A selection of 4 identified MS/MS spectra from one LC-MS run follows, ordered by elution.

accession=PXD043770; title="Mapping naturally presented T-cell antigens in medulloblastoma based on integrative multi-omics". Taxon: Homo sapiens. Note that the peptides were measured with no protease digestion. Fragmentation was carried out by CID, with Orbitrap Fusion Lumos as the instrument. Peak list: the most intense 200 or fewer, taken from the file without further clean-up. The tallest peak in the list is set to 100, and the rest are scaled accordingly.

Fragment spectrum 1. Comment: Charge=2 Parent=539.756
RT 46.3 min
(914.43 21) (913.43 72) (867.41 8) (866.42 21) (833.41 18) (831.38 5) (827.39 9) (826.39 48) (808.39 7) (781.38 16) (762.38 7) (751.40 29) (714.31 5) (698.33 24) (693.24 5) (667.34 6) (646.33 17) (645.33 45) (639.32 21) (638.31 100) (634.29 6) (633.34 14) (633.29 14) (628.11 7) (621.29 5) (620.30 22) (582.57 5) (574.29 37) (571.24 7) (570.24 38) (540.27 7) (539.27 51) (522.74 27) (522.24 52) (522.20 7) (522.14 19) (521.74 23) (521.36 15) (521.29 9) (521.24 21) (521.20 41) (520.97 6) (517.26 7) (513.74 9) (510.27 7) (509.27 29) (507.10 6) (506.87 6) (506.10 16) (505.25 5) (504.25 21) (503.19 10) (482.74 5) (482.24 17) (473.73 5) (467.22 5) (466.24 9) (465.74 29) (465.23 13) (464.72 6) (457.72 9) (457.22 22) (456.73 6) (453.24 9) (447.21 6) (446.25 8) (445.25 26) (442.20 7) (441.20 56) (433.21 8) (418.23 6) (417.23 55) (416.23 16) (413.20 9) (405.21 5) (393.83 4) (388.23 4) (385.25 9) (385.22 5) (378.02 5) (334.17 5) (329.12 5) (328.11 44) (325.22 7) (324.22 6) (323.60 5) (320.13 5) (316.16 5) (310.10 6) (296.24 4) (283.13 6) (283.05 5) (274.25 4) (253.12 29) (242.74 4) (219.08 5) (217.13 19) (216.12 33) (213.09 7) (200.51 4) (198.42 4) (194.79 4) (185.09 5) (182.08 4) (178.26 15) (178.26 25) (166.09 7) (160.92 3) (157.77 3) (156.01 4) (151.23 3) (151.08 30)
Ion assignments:
166.09: y1 +F
253.12: y2 +S
509.27: y4 +KQ
638.31: y5 +E
751.40: y6 +L
866.42: y7 +D
482.24: y8^2 +P
213.09: b2 +DP
328.11: b3 +D
441.20: b4 +L
570.24: b5 +E
698.33: b6 +K
826.39: b7 +Q
913.43: b8 +S
457.22: b8^2
620.30: y5-H2O
621.29: y5-NH3
473.73: y8-NH3^2
310.10: b3-H2O
808.39: b7-H2O
185.09: a2
413.20: a4
329.12: b3 13C
442.20: b4 13C
457.72: b8^2 13C
482.74: y8^2 13C
510.27: y4 13C
571.24: b5 13C
639.32: y5 13C
827.39: b7 13C
914.43: b8 13C
Possible sequences:
1) DPDLEKQSF, 0.99
Apparently also in the isolation window: GDFLAEGGGVR [z=2] - b3 320.13, y4 388.23, b4 433.21, y5 445.25, b5 504.25, y6 574.29, b6 633.29, y7 645.33

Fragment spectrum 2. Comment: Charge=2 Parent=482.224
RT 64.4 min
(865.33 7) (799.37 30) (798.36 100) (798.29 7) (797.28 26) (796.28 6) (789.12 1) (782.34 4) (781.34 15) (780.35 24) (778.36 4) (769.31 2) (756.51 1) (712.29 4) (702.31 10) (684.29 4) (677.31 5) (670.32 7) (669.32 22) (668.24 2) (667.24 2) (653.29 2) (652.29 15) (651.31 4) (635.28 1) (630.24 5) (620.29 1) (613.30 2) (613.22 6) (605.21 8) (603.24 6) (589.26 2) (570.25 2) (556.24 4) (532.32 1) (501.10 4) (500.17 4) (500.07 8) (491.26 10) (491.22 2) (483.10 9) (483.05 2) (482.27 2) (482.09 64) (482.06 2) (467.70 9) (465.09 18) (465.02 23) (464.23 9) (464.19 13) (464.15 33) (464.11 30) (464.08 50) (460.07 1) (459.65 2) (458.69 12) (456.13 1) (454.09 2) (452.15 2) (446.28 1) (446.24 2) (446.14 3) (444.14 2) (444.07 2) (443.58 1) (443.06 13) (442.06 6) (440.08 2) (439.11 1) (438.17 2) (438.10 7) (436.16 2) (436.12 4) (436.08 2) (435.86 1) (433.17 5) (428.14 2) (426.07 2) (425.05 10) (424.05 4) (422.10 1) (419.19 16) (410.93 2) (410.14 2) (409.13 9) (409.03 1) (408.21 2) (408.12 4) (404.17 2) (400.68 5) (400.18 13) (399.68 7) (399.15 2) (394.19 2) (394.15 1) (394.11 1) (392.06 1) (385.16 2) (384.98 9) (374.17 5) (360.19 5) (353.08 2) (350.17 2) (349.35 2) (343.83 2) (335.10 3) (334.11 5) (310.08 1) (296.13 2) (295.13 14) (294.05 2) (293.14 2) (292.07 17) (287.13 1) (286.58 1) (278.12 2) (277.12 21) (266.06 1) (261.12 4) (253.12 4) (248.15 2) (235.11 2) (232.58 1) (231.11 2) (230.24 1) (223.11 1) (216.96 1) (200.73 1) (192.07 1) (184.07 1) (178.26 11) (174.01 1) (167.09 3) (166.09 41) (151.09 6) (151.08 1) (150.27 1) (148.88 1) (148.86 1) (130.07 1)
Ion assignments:
166.09: y1 +F
295.13: y2 +E
408.21: y3 +L
620.29: y5 +PD
677.31: y6 +G
778.36: y7 +T
287.13: b3 +NAT
556.24: b6 +GPD
669.32: b7 +L
798.36: b8 +E
277.12: y2-H2O
651.31: b7-H2O
652.29: b7-NH3
780.35: b8-H2O
781.34: b8-NH3
167.09: y1 13C
278.12: y2-H2O 13C
296.13: y2 13C
653.29: b7-NH3 13C
670.32: b7 13C
782.34: b8-NH3 13C
799.37: b8 13C
Possible sequences:
1) NATGPDLEF, 0.99

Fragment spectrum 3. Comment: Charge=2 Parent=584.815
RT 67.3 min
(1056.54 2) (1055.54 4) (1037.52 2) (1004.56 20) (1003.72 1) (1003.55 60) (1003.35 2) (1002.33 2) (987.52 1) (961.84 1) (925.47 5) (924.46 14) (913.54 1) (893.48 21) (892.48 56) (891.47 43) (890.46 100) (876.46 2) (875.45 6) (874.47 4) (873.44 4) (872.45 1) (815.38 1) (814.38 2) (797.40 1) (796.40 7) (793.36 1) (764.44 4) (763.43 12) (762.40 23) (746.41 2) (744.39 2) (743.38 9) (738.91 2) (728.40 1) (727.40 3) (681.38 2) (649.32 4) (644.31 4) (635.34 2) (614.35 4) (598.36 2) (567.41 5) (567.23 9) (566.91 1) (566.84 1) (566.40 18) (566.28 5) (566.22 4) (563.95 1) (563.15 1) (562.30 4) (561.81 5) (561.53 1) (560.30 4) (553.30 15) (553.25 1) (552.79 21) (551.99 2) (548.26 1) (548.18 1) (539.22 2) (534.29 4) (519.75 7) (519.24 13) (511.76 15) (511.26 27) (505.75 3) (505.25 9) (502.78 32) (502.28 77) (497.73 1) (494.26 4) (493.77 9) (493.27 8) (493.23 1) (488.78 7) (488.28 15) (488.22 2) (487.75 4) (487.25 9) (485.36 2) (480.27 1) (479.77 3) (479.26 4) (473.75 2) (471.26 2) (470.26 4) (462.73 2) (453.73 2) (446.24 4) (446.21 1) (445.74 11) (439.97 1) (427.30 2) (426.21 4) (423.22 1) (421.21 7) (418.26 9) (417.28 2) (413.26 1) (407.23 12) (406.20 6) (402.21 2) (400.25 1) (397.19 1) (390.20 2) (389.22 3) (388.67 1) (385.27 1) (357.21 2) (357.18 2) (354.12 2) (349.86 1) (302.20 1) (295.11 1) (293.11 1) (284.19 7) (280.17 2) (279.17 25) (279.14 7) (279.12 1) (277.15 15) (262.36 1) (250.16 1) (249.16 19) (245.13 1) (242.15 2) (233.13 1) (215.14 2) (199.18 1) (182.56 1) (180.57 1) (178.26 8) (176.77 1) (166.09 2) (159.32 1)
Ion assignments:
166.09: y1 +F
279.17: y2 +L
407.23: y3 +Q
635.34: y5 +DI
763.43: y6 +K
892.48: y7 +E
1055.54: y8 +Y
277.15: b2 +LY
406.20: b3 +E
534.29: b4 +K
649.32: b5 +D
762.40: b6 +I
890.46: b7 +Q
445.74: b7^2
1003.55: b8 +L
502.28: b8^2
389.22: y3-H2O
390.20: y3-NH3
746.41: y6-NH3
874.47: y7-H2O
875.45: y7-NH3
1037.52: y8-H2O
872.45: b7-H2O
873.44: b7-NH3
493.27: b8-H2O^2
493.77: b8-NH3^2
249.16: a2
242.15: IQ internal
293.11: YE internal
357.18: DIQ internal
357.21: KDI internal
421.21: YEK internal
470.26: DIQL internal
250.16: a2 13C
280.17: y2 13C
471.26: DIQL internal 13C
494.26: b8-NH3^2 13C
502.78: b8^2 13C
764.44: y6 13C
876.46: y7-NH3 13C
891.47: b7 13C
893.48: y7 13C
1056.54: y8 13C
Possible sequences:
1) LYEKDIQLF, 0.99
Apparently also in the isolation window: FPQDRVFM(+15.99)L [z=2] - b2 245.13, y2 279.14, y3 426.21, b4 488.22, b5 644.31, y5 681.38, b6 743.38, y6 796.40, y7 924.46

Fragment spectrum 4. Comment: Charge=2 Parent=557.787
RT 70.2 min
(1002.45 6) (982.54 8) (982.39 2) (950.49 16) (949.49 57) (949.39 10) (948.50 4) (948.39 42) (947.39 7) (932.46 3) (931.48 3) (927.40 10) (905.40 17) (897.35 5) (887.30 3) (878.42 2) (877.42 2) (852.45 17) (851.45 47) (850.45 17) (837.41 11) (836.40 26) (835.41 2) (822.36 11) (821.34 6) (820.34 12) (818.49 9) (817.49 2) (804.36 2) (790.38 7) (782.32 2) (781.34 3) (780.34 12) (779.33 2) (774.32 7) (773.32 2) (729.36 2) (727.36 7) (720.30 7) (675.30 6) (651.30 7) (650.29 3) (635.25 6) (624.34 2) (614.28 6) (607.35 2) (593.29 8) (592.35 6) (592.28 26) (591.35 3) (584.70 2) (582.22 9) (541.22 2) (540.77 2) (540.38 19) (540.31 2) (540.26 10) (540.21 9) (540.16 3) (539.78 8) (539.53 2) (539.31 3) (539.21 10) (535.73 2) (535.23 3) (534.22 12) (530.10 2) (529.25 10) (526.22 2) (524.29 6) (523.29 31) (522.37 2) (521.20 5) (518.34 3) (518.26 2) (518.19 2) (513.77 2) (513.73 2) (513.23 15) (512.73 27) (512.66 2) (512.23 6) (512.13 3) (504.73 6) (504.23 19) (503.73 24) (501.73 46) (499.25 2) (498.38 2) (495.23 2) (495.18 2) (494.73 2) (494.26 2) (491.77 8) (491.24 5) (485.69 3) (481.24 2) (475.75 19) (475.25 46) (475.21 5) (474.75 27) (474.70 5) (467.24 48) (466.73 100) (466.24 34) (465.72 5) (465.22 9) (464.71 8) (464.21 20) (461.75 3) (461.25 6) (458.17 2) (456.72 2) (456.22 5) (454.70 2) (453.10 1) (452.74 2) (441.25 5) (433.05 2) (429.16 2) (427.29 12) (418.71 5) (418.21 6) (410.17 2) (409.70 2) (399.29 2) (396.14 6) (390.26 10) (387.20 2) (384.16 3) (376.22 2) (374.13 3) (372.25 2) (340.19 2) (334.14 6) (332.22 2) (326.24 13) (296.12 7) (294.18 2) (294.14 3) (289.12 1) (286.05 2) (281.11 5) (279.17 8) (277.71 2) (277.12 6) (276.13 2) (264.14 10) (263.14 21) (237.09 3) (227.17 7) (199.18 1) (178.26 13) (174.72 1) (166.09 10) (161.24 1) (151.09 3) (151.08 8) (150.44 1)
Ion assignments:
166.09: y1 +F
279.17: y2 +L
523.29: y4 +PF
624.34: y5 +T
491.24: b4
592.28: b5 +T
836.40: b7 +PF
949.49: b8 +L
475.25: b8^2
409.70: b7-H2O^2
931.48: b8-H2O
932.46: b8-NH3
466.24: b8-H2O^2
466.73: b8-NH3^2
467.24: b8-NH3^2 13C
475.75: b8^2 13C
524.29: y4 13C
593.29: b5 13C
837.41: b7 13C
950.49: b8 13C
Possible sequences:
1) RYGNTPFLF, 0.98